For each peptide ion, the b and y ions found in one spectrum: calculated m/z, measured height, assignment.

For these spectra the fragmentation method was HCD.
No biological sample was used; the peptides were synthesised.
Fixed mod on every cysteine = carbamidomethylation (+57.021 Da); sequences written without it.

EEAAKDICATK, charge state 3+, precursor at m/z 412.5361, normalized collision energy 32
BEGIN PEAKS
(147.113,34.0) <y1>
(240.118,5.0) <y4²⁺>
(248.160,47.0) <y2>
(259.092,4.0) <b2>
(319.198,45.0) <y3>
(418.221,51.0) <y7²⁺>
(453.739,43.0) <y8²⁺>
(479.228,69.0) <y4>
(489.258,36.0) <y9²⁺>
(553.779,2.0) <y10²⁺>
(592.312,30.0) <y5>
(707.339,100.0) <y6>
(835.434,28.0) <y7>
(906.471,5.0) <y8>
END PEAKS

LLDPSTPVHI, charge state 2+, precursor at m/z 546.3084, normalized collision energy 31
BEGIN PEAKS
(132.102,20.0) <y1>
(227.175,37.0) <b2>
(269.161,47.0) <y2>
(342.202,24.0) <b3>
(368.229,3.0) <y3>
(375.711,39.0) <y7²⁺>
(465.282,52.0) <y4>
(480.761,3.0) <b9²⁺>
(566.330,13.0) <y5>
(653.362,17.0) <y6>
(750.414,100.0) <y7>
(865.441,46.0) <y8>
(960.515,7.0) <b9>
(978.525,7.0) <y9>
END PEAKS

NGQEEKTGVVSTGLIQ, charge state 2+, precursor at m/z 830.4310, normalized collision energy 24
BEGIN PEAKS
(147.076,63.0) <y1>
(172.072,2.0) <b2>
(260.160,100.0) <y2>
(300.130,13.0) <b3>
(373.245,6.0) <y3>
(429.173,9.0) <b4>
(430.266,15.0) <y4>
(521.762,7.0) <b10²⁺>
(531.314,13.0) <y5>
(558.215,11.0) <b5>
(565.278,7.0) <b11²⁺>
(615.802,4.0) <b12²⁺>
(618.346,32.0) <y6>
(644.312,66.0) <b13²⁺>
(686.310,7.0) <b6>
(700.854,70.0) <b14²⁺>
(717.414,17.0) <y7>
(744.899,2.0) <y14²⁺>
(757.396,28.0) <b15²⁺>
(773.410,2.0) <y15²⁺>
(787.358,10.0) <b7>
(844.380,4.0) <b8>
(873.504,2.0) <y9>
(943.448,29.0) <b9>
(974.552,3.0) <y10>
(1042.516,54.0) <b10>
(1102.647,6.0) <y11>
(1129.548,15.0) <b11>
(1230.596,11.0) <b12>
(1231.689,7.0) <y12>
(1287.618,17.0) <b13>
(1360.732,7.0) <y13>
(1400.702,54.0) <b14>
(1513.786,24.0) <b15>
END PEAKS

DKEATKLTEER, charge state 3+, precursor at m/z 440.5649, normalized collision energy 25
BEGIN PEAKS
(175.119,17.0) <y1>
(244.129,11.0) <b2>
(304.162,14.0) <y2>
(324.172,8.0) <y5²⁺>
(373.172,8.0) <b3>
(388.219,6.0) <y6²⁺>
(393.721,13.0) <b7²⁺>
(433.204,14.0) <y3>
(438.743,7.0) <y7²⁺>
(474.261,30.0) <y8²⁺>
(534.252,59.0) <y4>
(538.783,100.0) <y9²⁺>
(647.336,24.0) <y5>
(673.352,12.0) <b6>
END PEAKS

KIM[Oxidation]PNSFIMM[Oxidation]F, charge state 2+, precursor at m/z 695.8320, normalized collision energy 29
BEGIN PEAKS
(166.086,67.0) <y1>
(242.186,6.0) <b2>
(313.122,65.0) <y2>
(389.222,50.0) <b3>
(417.713,10.0) <b7²⁺>
(444.162,61.0) <y3>
(474.255,32.0) <b8²⁺>
(539.775,16.0) <b9²⁺>
(600.317,7.0) <b5>
(613.293,16.0) <b10²⁺>
(687.349,26.0) <b6>
(834.418,44.0) <b7>
(947.502,100.0) <b8>
(1002.442,20.0) <y8>
(1078.542,54.0) <b9>
(1225.578,13.0) <b10>
END PEAKS

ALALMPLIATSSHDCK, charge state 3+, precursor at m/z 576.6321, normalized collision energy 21
BEGIN PEAKS
(185.128,26.0) <b2>
(256.166,12.0) <b3>
(307.143,2.0) <y2>
(369.250,4.0) <b4>
(500.290,3.0) <b5>
(614.803,37.0) <y11²⁺>
(680.323,31.0) <y12²⁺>
(736.865,30.0) <y13²⁺>
(772.384,100.0) <y14²⁺>
(828.926,2.0) <y15²⁺>
(834.341,1.0) <y7>
(905.378,2.0) <y8>
(1018.462,1.0) <y9>
(1228.599,2.0) <y11>
END PEAKS

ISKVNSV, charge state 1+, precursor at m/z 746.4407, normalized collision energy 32
BEGIN PEAKS
(201.123,9.0) <b2>
(205.118,7.0) <y2>
(319.161,6.0) <y3>
(329.218,42.0) <b3>
(428.287,100.0) <b4>
(542.330,27.0) <b5>
(546.325,23.0) <y5>
(629.362,16.0) <b6>
(633.357,16.0) <y6>
END PEAKS

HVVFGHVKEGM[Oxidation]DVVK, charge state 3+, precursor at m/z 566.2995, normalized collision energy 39
BEGIN PEAKS
(147.113,65.0) <y1>
(173.128,2.0) <y3²⁺>
(237.135,100.0) <b2>
(246.181,32.0) <y2>
(336.203,17.0) <b3>
(339.180,34.0) <b6²⁺>
(345.250,10.0) <y3>
(388.714,2.0) <b7²⁺>
(460.277,7.0) <y4>
(483.271,4.0) <b4>
(517.283,2.0) <b9²⁺>
(540.293,68.0) <b5>
(579.303,3.0) <y10²⁺>
(664.333,7.0) <y6>
(676.824,4.0) <b12²⁺>
(677.352,25.0) <b6>
(776.420,8.0) <b7>
(780.416,2.0) <y14²⁺>
(793.376,10.0) <y7>
(921.471,12.0) <y8>
(1020.539,3.0) <y9>
END PEAKS

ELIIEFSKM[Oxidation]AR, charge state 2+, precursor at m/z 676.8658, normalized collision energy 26
BEGIN PEAKS
(175.119,6.0) <y1>
(243.134,100.0) <b2>
(246.156,5.0) <y2>
(356.218,81.0) <b3>
(378.197,5.0) <y6²⁺>
(393.191,11.0) <y3>
(442.718,13.0) <y7²⁺>
(469.302,17.0) <b4>
(499.260,67.0) <y8²⁺>
(521.286,12.0) <y4>
(555.802,92.0) <y9²⁺>
(598.345,13.0) <b5>
(608.318,35.0) <y5>
(612.344,18.0) <y10²⁺>
(745.413,4.0) <b6>
(755.387,65.0) <y6>
(832.445,2.0) <b7>
(884.429,91.0) <y7>
(997.514,74.0) <y8>
(1110.598,19.0) <y9>
(1178.613,2.0) <b10>
END PEAKS